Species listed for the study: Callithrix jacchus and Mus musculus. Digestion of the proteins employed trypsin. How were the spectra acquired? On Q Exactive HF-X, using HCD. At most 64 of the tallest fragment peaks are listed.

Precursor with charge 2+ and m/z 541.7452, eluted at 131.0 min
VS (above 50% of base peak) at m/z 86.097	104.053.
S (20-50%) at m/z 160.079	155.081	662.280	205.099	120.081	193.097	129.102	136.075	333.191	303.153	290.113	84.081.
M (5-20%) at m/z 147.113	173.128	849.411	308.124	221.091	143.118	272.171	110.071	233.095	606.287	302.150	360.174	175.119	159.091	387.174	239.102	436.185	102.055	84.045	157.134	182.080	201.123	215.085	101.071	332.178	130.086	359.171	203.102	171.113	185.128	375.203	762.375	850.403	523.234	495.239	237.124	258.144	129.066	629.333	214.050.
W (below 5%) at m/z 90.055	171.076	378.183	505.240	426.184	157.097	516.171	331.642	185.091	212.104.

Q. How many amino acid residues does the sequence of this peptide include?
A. It contains 9 residues.

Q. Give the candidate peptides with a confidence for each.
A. GYSIPEC(+58.01)QK (confidence 98%)

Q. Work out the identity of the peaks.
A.
  147.113 y(1)
  436.185 y(3)
  662.280 y(5)
  331.642 y(5)(2+)
  221.091 b(2)
  308.124 b(3)
  129.102 y(1)-18
  130.086 y(1)-17
  258.144 y(2)-17
  290.113 b(3)-18
  193.097 a(2)
  516.171 internal PEC(+58.01)Q
  84.045 E-18 immonium
  84.081 K-17 immonium
  86.097 L/I immonium
  101.071 Q immonium
  102.055 E immonium
  136.075 Y immonium

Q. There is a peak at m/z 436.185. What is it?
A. mz=436.185; ion=y(3); description=the last 3 residues (CQK), charge 1+